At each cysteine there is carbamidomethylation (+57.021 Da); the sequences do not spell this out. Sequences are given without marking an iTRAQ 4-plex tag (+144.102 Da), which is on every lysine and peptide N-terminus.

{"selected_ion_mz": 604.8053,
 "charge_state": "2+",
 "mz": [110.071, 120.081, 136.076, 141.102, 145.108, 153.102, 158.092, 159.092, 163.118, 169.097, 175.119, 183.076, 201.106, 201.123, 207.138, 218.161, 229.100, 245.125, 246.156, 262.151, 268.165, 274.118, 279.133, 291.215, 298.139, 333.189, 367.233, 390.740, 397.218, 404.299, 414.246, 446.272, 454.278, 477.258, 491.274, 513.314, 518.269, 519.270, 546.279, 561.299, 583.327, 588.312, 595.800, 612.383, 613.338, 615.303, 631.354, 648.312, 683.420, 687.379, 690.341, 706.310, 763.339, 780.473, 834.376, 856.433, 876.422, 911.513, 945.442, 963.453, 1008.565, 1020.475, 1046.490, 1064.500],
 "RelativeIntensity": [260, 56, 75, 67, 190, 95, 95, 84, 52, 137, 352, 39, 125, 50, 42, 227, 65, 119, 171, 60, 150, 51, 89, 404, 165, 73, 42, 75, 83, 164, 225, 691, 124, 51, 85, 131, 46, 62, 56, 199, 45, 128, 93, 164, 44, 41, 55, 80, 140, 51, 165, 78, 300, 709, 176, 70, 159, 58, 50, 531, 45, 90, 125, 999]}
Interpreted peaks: 175.119 (y1) | 262.151 (y2) | 446.272 (y4) | 561.299 (y5) | 690.341 (y6) | 876.422 (y7) | 963.453 (y8) | 246.156 (b1) | 333.189 (b2) | 519.270 (b3) | 648.312 (b4) | 763.339 (b5) | 834.376 (b6) | 158.092 (y1-NH3) | 245.125 (y2-NH3) | 945.442 (y8-H2O) | 218.161 (a1) | 491.274 (a3) | 595.800 (p-H2O^2) | 159.092 (imm(W)) | 145.108 (intact tag)
Leading candidate: TSWEDALSR
Est. probability: 99%
Elemental formula: C49[13C]3H81N14[15N]O18 | Theoretical neutral mass: 1207.5955 Da | Explained intensity: 41% | Cleavages seen: 8 of 8 | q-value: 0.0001 | Protein: NADH-ubiquinone oxidoreductase 75 kDa subunit, mitochondrial (Ndufs1, Q91VD9) | Measured neutral mass: 1207.596 Da | Stretches of unproven order: none

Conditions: The sample originates from Mus musculus. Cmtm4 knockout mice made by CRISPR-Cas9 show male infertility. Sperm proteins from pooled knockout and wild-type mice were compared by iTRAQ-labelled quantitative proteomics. Proteolytic enzyme: trypsin. Mass spectrometer used: Q Exactive.